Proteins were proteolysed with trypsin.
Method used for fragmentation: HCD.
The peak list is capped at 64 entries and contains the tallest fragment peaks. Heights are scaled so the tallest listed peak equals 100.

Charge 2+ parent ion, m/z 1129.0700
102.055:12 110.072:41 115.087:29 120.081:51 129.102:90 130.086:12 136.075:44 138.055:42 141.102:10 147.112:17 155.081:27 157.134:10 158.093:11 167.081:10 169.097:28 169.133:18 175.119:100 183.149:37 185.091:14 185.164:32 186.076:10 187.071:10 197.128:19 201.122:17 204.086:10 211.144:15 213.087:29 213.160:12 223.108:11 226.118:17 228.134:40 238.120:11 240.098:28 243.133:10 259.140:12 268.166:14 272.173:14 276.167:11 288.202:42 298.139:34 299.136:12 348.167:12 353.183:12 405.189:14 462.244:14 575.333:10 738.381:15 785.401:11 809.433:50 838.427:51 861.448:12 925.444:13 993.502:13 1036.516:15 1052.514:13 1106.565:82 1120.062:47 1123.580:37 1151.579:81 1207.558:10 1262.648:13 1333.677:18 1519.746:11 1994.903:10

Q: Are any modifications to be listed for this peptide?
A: The answer is no.

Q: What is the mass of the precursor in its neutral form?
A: From (m/z − 1.00728) × 2 we get 2256.125 Da.

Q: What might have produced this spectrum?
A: AGGPGLERGEAGVPAEFSIWTR (almost certain, 99%)

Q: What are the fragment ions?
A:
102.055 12 imm(E)
110.072 41 n/a
115.087 29 n/a
120.081 51 imm(F)
129.102 90 n/a
130.086 12 n/a
136.075 44 n/a
138.055 42 n/a
141.102 10 n/a
147.112 17 n/a
155.081 27 n/a
157.134 10 n/a
158.093 11 a3
167.081 10 n/a
169.097 28 n/a
169.133 18 n/a
175.119 100 y1
183.149 37 n/a
185.091 14 n/a
185.164 32 n/a
186.076 10 n/a
187.071 10 n/a
197.128 19 n/a
201.122 17 n/a
204.086 10 n/a
211.144 15 n/a
213.087 29 n/a
213.160 12 n/a
223.108 11 n/a
226.118 17 n/a
228.134 40 int. AGV
238.120 11 n/a
240.098 28 n/a
243.133 10 n/a
259.140 12 y2-NH3
268.166 14 int. PGL
272.173 14 n/a
276.167 11 y2
288.202 42 n/a
298.139 34 int. PAE
299.136 12 n/a
348.167 12 n/a
353.183 12 n/a
405.189 14 n/a
462.244 14 y3
575.333 10 y4
738.381 15 b8
785.401 11 n/a
809.433 50 y6
838.427 51 y15++
861.448 12 n/a
925.444 13 n/a
993.502 13 n/a
1036.516 15 y19++
1052.514 13 b12
1106.565 82 y9
1120.062 47 parent-H2O++
1123.580 37 a13
1151.579 81 b13
1207.558 10 n/a
1262.648 13 y11
1333.677 18 y12
1519.746 11 y14
1994.903 10 n/a

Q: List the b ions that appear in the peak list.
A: b8, b12 and b13.

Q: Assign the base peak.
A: That's y1 at m/z 175.119, in other words the last residue (R), charge 1+.

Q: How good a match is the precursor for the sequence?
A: The deviation from the calculated m/z of 1129.0716 is -1.5 ppm.

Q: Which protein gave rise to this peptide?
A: Filamin-B (FLNB, O75369), residues 2198 to 2219.